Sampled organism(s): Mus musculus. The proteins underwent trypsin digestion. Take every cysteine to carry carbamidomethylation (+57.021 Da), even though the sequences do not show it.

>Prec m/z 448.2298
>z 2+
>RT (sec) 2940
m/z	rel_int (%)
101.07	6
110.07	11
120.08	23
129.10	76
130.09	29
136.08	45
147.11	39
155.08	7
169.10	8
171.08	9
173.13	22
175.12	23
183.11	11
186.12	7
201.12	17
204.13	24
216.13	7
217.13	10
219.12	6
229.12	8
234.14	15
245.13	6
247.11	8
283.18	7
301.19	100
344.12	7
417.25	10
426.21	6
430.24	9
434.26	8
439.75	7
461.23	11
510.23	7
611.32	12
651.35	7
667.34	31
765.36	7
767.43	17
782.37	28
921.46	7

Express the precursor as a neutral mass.
From (m/z − 1.00728) × 2 we get 894.445 Da.

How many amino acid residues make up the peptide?
7 residues in total.

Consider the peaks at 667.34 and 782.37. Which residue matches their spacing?
For a gap of 115.03, the match is aspartate (D), with residue mass 115.03.

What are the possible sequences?
IDSYIER
ID confidence: probable
Lower-ranked matches: LDLEYSR [outside chance]

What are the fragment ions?
y(1)	175.12
y(3)	417.25
y(5)	667.34
y(6)	782.37
b(2)	229.12
a(2)	201.12
imm Y	136.08

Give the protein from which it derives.
Mast/stem cell growth factor receptor Kit (Kit, P05532), residues 746 to 752.